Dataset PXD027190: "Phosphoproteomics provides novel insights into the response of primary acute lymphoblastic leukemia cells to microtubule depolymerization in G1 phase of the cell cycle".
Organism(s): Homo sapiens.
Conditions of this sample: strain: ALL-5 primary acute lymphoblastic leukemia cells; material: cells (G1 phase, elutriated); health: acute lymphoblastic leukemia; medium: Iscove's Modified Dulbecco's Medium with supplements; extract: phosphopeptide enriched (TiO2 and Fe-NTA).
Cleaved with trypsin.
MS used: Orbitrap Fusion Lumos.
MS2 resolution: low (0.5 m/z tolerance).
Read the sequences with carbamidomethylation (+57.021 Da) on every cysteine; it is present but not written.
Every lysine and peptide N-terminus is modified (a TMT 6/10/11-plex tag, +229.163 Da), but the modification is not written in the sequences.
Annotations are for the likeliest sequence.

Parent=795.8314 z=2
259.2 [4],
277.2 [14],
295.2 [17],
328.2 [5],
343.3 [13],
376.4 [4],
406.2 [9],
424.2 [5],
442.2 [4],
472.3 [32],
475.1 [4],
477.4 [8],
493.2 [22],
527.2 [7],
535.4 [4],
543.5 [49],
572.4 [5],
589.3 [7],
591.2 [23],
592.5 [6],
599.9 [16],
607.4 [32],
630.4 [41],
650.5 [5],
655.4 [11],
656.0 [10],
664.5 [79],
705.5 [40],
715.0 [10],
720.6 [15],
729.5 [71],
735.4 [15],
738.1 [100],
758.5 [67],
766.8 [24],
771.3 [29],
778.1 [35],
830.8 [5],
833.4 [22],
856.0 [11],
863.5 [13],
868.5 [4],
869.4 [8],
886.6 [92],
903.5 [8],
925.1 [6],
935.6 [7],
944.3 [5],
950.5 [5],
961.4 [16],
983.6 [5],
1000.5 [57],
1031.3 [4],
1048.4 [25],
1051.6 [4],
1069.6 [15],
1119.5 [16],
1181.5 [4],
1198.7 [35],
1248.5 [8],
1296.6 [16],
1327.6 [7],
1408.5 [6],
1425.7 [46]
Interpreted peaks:
mz,ion
295.2,y2
424.2,y3
591.2,y4
705.5,y5
833.4,y6
961.4,y7
1048.4,y8
1119.5,y9
1248.5,y10
343.3,b1
472.3,b2
543.5,b3
630.4,b4
758.5,b5
886.6,b6
1000.5,b7
1296.6,b9
1425.7,b10
277.2,y2-H2O
406.2,y3-H2O
493.2,y4-H3PO4
607.4,y5-H3PO4
735.4,y6-H3PO4
863.5,y7-H3PO4
944.3,y7-NH3
950.5,y8-H3PO4
1031.3,y8-NH3
868.5,b6-H2O
869.4,b6-NH3
983.6,b7-NH3
1069.6,b8-H3PO4
1198.7,b9-H3PO4
1327.6,b10-H3PO4
1408.5,b10-NH3
Candidate: LEASQQNS[Phospho]EEM[Oxidation] (confidence 0.99)
Mods: phosphorylation on S8 and oxidation on M11
Chemical formula: C57[13C]4H101N15[15N]O29PS
Monoisotopic mass: 1589.6483 Da
Matched intensity: 61%
Protein match: B-cell CLL/lymphoma 7 protein family member A (BCL7A, Q4VC05)
Residues: 200-210
Neutral mass: 1589.648 Da
Residues whose order the peaks leave open: none